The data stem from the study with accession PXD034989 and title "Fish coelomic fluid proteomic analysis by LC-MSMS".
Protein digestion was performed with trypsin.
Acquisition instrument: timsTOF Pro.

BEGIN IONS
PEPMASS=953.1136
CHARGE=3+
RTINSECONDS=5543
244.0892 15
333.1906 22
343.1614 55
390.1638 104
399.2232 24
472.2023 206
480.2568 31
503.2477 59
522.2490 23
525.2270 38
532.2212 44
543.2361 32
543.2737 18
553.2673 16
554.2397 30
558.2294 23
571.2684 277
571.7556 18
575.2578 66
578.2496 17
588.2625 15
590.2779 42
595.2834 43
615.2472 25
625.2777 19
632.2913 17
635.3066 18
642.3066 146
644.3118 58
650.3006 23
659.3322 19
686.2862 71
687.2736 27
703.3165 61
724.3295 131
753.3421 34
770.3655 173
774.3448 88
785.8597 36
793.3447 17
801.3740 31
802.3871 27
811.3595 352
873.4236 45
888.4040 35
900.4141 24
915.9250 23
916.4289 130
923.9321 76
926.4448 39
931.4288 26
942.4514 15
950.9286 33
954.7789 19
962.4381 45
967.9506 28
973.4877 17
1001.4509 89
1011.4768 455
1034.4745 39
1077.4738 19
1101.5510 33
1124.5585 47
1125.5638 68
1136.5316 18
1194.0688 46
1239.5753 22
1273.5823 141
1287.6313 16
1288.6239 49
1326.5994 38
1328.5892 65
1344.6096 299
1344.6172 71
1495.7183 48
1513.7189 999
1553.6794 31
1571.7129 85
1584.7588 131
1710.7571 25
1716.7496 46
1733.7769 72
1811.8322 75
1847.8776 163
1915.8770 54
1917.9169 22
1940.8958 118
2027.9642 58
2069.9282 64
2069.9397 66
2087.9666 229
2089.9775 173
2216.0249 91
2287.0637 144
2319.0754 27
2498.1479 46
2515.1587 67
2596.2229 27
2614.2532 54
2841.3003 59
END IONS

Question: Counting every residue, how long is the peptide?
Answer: It has 24 residues.

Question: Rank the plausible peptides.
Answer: NEVEVAQFQNNAPEYLSLSEDFWK, 99%

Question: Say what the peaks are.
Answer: 244.0892 (b2); 333.1906 (y2); 343.1614 (b3); 390.1638 (internal PEY); 399.2232 (internal VEVA); 472.2023 (b4); 480.2568 (y3); 503.2477 (internal PEYL); 543.2737 (a5); 553.2673 (b5-H2O); 554.2397 (b5-NH3); 571.2684 (b5); 590.2779 (internal PEYLS); 595.2834 (y4); 625.2777 (b6-NH3); 635.3066 (y10-H2O++); 642.3066 (b6); 644.3118 (y10++); 724.3295 (y5); 753.3421 (b7-NH3); 770.3655 (b7); 793.3447 (y6-H2O); 811.3595 (y6); 900.4141 (b8-NH3); 962.4381 (y16-NH3++); 1011.4768 (y8); 1124.5585 (y9); 1273.5823 (b11); 1287.6313 (y10); 1326.5994 (b12-H2O); 1344.6172 (b12); 1495.7183 (y12-H2O); 1513.7189 (y12); 1553.6794 (b14-NH3); 1584.7588 (y13); 1716.7496 (b15-NH3); 1733.7769 (b15); 1915.8770 (b17-H2O); 1940.8958 (y16); 2069.9397 (y17-H2O); 2087.9666 (y17); 2216.0249 (y18); 2287.0637 (y19); 2498.1479 (y21-NH3); 2515.1587 (y21); 2596.2229 (y22-H2O); 2614.2532 (y22)